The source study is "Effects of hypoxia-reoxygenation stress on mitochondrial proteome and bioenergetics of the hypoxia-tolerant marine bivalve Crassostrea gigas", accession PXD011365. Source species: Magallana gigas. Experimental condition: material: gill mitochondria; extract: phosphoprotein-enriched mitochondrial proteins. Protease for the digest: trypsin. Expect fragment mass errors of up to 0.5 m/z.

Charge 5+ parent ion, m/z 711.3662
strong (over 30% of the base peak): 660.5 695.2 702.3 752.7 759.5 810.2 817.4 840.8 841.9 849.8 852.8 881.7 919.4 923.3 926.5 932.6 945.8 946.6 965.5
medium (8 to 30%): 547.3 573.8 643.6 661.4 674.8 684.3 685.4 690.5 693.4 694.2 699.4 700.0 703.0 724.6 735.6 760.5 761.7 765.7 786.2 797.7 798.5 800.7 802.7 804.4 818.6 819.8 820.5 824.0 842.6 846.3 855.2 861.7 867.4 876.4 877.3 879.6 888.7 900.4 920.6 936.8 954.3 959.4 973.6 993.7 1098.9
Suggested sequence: GPVKTDTVLPIHAEAPAFTEM[Oxidation]SVEQEVLETGIK
Est. probability: 0.90
Chemical formula: C157H254N38O53S
Monoisotopic mass: 3551.8069 Da
Error: -3.5 ppm
Explained intensity: 21%
Bonds covered: 9 of 32
Precursor neutral mass: 3551.795 Da
What each peak is: 547.3 is y5 | 660.5 is y6 | 661.4 is y6 M+1 | 699.4 is b7 | 759.5 is y7 | 760.5 is y7 M+1 | 849.8 is b17 2+ | 881.7 is y24 3+ | 888.7 is y8 | 923.3 is b18 2+ | 965.5 is b27 3+ | 973.6 is b19 2+